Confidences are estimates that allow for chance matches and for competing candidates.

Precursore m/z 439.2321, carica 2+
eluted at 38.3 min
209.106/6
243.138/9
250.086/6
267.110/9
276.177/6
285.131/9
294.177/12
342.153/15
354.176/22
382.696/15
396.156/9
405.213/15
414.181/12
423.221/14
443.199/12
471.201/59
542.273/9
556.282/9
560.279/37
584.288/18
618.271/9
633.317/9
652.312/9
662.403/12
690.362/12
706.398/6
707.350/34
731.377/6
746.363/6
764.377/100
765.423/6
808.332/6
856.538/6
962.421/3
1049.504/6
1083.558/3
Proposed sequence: LGFHEFK, 99%
Mods: none | Precursor error: +0.3 ppm | Explained intensity: 71% | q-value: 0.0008 | Order not fixed by the main ion series: F6-K7
Fragment assignments: 267.110: int. HE, 285.131: int. FH, 294.177: y2+, 342.153: int. GFH, 354.176: y5++, 382.696: y6++, 405.213: y3-H2O+, 423.221: y3+, 471.201: int. GFHE, 542.273: y4-H2O+, 556.282: a5+, 560.279: y4+, 584.288: b5+, 707.350: y5+, 746.363: y6-H2O+, 764.377: y6+

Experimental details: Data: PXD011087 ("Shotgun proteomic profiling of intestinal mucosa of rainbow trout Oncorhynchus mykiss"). Source organism: Oncorhynchus mykiss. Posterior intestinal mucosa scraped, pooled from 3 fish, lysed in urea/thiourea/CHAPS buffer, FASP digestion with trypsin/Lys-C, iRT peptides spiked; microflow C18 LC on TripleTOF 5600+, information-dependent acquisition (Top-40) for library, SWATH for quantification. The sample: material: posterior intestinal mucosa; treatment: Yersinia ruckeri biotype 1 (CSF007-82) bath exposure; time: 3 days post exposure; extract: FASP tryptic digest. The peptides come from proteins digested with trypsin. The instrument in this experiment was TripleTOF 5600.